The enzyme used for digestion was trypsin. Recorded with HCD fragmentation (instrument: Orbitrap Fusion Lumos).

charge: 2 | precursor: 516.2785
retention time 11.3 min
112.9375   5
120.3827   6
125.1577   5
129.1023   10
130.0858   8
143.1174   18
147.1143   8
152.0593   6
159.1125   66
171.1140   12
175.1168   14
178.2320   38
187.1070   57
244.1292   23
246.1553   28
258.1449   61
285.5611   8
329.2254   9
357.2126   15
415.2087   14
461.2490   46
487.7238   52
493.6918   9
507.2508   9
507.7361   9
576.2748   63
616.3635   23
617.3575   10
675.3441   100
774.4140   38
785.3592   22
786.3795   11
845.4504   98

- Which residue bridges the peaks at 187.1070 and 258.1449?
  The step is 71.0379; alanine (A) has residue mass 71.0371 and matches it.

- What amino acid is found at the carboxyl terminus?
  It is arginine (R).

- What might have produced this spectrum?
  SVAVVDGSAAR [0.99]

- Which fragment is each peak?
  [(175.1168, "y1 +R"), (246.1553, "y2 +A"), (461.2490, "y5 +GSA"), (576.2748, "y6 +D"), (675.3441, "y7 +V"), (774.4140, "y8 +V"), (845.4504, "y9 +A"), (187.1070, "b2 +SV"), (258.1449, "b3 +A"), (357.2126, "b4 +V"), (159.1125, "a2"), (143.1174, "internal-VA-CO"), (171.1140, "internal-VA")]

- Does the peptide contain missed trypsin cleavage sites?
  None.